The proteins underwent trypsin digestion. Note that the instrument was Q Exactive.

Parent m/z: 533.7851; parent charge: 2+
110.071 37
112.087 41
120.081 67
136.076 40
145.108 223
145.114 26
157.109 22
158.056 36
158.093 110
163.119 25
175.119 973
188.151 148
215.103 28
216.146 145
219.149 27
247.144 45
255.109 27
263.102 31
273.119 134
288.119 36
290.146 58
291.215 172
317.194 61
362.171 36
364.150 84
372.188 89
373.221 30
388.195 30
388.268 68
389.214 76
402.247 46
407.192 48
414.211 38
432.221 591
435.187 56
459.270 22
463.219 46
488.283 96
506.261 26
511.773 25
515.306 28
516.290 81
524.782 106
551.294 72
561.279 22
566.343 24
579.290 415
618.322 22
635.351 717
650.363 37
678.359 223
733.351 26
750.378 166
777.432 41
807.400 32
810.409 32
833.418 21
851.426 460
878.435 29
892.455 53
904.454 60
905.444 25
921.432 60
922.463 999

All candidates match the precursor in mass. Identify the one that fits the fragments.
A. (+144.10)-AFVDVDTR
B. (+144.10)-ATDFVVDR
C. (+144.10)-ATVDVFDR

It is B, (+144.10)-ATDFVVDR.

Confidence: almost certain, 99%
Peak annotations:
ion	m/z
y1 +R	175.119
y2 +D	290.146
y3 +V	389.214
y4 +V	488.283
y5 +F	635.351
y6 +D	750.378
y7 +T	851.426
b1 +(+144.10)-A	216.146
b2 +T	317.194
b3 +D	432.221
b4 +F	579.290
b5 +V	678.359
b6 +V	777.432
b7 +D	892.455
y1-H2O	157.109
y1-NH3	158.093
y2-NH3	273.119
y3-NH3	372.188
y5-NH3	618.322
y6-NH3	733.351
y7-H2O	833.418
b3-H2O	414.211
b4-H2O	561.279
a1	188.151
a4	551.294
a5	650.363
p-H2O(2+)	524.782
internal VD	215.103
internal FV-CO	219.149
internal FV	247.144
internal DF	263.102
internal DFV	362.171
internal TDF	364.150
internal TDFV	463.219
Imm-R-NH3	112.087
Imm-F	120.081
whole tag	145.108